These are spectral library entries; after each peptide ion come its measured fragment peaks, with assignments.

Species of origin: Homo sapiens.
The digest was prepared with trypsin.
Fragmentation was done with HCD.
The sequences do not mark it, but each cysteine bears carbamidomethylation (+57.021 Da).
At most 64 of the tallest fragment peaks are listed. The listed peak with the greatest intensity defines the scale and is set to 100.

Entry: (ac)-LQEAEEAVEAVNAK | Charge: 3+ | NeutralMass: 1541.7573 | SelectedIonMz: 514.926
mass|rel. int.|label
130.050|11|
130.065|10|
130.086|56|y1-NH3
131.118|37|
136.076|71|
143.118|84|
147.113|80|y1
155.082|10|
155.118|20|
157.134|10|
158.092|24|
159.092|12|
169.134|12|
171.113|15|
173.092|14|
173.129|36|
175.119|100|
183.113|10|
183.149|11|
185.092|12|
185.165|12|
197.129|17|
200.140|11|y2-H2O
201.087|31|
201.124|41|y2-NH3
204.135|10|
213.087|22|
215.139|23|
218.150|24|y2
225.124|18|
226.119|11|
227.082|16|
229.118|27|
231.097|12|
240.098|25|
241.082|20|
242.150|26|
243.134|14|
244.094|13|
249.160|13|
258.108|18|
259.093|11|
266.150|32|b2-H2O
274.188|11|
275.208|22|
284.161|54|b2
285.156|14|internal-AVN
292.165|11|
300.155|17|internal-EAV
312.119|12|internal-EAE-H2O
315.167|17|y3-NH3
330.129|12|internal-EAE
332.193|45|y3
371.700|33|
413.203|55|b3
414.234|11|y4-NH3
431.260|20|y4
484.241|39|b4
497.272|50|
502.299|36|y5
613.285|32|b5
631.342|71|y6
730.410|21|y7
742.326|11|b6
Confidence in the match: 99%

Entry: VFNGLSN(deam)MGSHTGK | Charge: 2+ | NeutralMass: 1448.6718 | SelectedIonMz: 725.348
mass|rel. int.|label
110.072|11|imm. H
120.082|63|imm. F
129.103|10|y1-H2O
130.087|6|y1-NH3
136.077|14|
147.114|9|y1
172.073|14|internal-NG
175.120|4|
194.540|3|
204.135|13|y2
219.150|77|a2
247.145|37|b2
257.162|4|
258.146|3|internal-GLS
262.120|13|internal-FN
272.173|4|
283.142|3|
285.157|17|internal-NGL
305.183|14|y3
315.208|6|
319.142|13|internal-FNG
347.137|7|
361.189|8|b3
384.227|5|
387.205|13|
404.231|5|
415.198|6|
418.211|16|b4
424.233|3|y4-H2O
432.226|5|internal-FNGL
442.243|13|y4
486.274|9|
503.301|10|a5
529.277|5|y5
531.297|3|b5
545.256|6|y11++
584.762|5|
586.298|25|y6
593.272|3|y12-H2O++
593.766|6|y12-NH3++
602.277|10|y12++
615.222|3|
658.294|4|
666.808|3|y13-H2O++
667.298|7|y13-NH3++
675.812|9|y13++
676.308|10|
699.330|5|y7-H2O
716.280|5|
716.327|5|b7-NH3
716.838|10|precursor-NH3++
717.339|44|y7
814.355|6|y8-H2O
832.367|43|y8
883.377|4|
901.388|16|y9-H2O
919.399|100|y9
1032.484|16|y10
1050.547|4|
1071.499|4|y11-H2O
1089.506|33|y11
1185.538|5|y12-H2O
1186.526|11|y12-NH3
1203.548|33|y12
Confidence in the match: 99%

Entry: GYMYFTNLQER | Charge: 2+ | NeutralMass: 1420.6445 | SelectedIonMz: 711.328
mass|rel. int.|label
120.081|8|imm. F
129.102|4|
136.075|35|imm. Y
158.092|2|y1-NH3
175.119|16|y1
193.080|2|
193.097|44|a2
216.097|1|internal-TN
221.092|36|b2
229.118|1|
244.165|4|
249.123|2|internal-FT
267.090|1|
267.115|24|internal-YM-CO
279.115|1|
283.144|7|internal-YF-CO
295.110|11|internal-YM
300.170|1|
304.160|6|y2
307.110|17|
311.138|5|internal-YF
323.138|2|
339.133|1|
342.203|2|
352.131|28|b3
368.159|4|
384.155|1|
411.223|2|
415.194|2|y3-NH3
423.204|1|
432.220|14|y3
432.274|1|
442.185|1|
445.229|3|y7-H2O++
454.178|1|
454.235|1|y7++
486.201|1|
487.199|2|
489.774|2|
490.273|4|
526.240|2|
526.758|1|y8-H2O++
545.305|11|y4
560.214|1|
604.795|1|
634.268|2|
642.321|4|y5-NH3
659.346|23|y5
702.817|1|precursor-NH3++
742.378|1|y6-H2O
743.368|4|y6-NH3
760.392|70|y6
889.451|5|y7-H2O
890.437|7|y7-NH3
907.460|100|y7
978.557|1|
979.548|5|
1051.480|4|
1052.501|5|
1053.510|6|
1070.523|62|y8
1111.540|1|
1201.565|20|y9
1203.582|4|
Confidence in the match: 99%

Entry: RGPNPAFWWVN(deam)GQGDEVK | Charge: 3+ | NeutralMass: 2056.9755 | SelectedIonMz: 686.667
mass|rel. int.|label
102.056|12|imm. E
104.053|8|
110.072|14|
120.081|57|imm. F
127.087|6|
129.103|28|y1-H2O
130.065|20|
130.087|8|y1-NH3
132.081|5|
136.076|50|
143.118|14|
144.081|15|
147.112|20|y1
155.128|6|
159.078|5|
159.092|100|imm. W
173.091|6|
173.129|15|
175.119|17|
183.114|6|
185.128|9|
185.165|5|
201.124|14|internal-EV-CO
213.161|5|
215.139|9|
221.129|6|
227.103|5|
229.118|6|internal-EV
243.134|7|
249.160|6|
251.152|5|
392.132|5|
425.227|9|b4
547.264|7|y5
593.311|18|b6
710.308|6|
717.369|5|
732.356|32|y7
740.388|34|b7
790.366|5|
809.378|6|
826.433|6|
829.375|5|y8-H2O
847.374|41|y8
878.393|5|
882.396|6|
885.424|7|
893.448|5|
898.469|9|a8
922.472|5|
923.443|6|
926.461|35|b8
928.424|5|y9-H2O
940.477|6|
941.456|7|
946.435|24|y9
948.956|5|
1055.501|7|
1084.532|6|
1108.539|5|
1132.518|15|y10
1169.519|7|
1318.589|7|y11
1517.029|5|
Confidence in the match: 99%

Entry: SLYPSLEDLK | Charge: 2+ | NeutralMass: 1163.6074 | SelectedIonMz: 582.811
mass|rel. int.|label
147.113|4|y1
155.081|1|
167.082|2|internal-PS-H2O
173.128|49|a2
183.113|3|b2-H2O
183.149|1|
185.092|3|internal-PS
185.165|1|
201.123|39|b2
207.113|3|
229.118|2|internal-DL
233.129|3|internal-YP-CO
235.108|2|
244.165|6|
260.197|14|y2
261.123|3|internal-YP
273.076|2|
274.078|3|
280.166|2|internal-PSL-H2O
284.009|1|
291.169|2|
298.140|1|
298.176|2|internal-PSL
315.040|1|
319.165|4|
350.135|1|
358.159|2|internal-LED
364.187|4|b3
375.224|5|y3
401.221|22|y7++
427.223|4|
445.190|2|internal-SLED
482.753|12|y8++
496.241|3|
504.266|4|y4
524.235|4|
542.246|20|internal-PSLED
561.243|1|
566.424|2|
586.362|1|
590.282|1|
617.351|6|y5
627.336|3|
637.318|1|
655.329|5|internal-PSLEDL
673.332|2|
686.372|2|y6-H2O
700.388|4|
701.394|5|
704.383|19|y6
705.306|5|
705.395|3|
706.295|2|
714.365|1|
772.409|1|
783.427|4|y7-H2O
790.394|2|b7
801.435|100|y7
818.397|1|
848.460|2|
934.482|1|
935.492|8|
946.494|2|y8-H2O
964.498|25|y8
Confidence in the match: 99%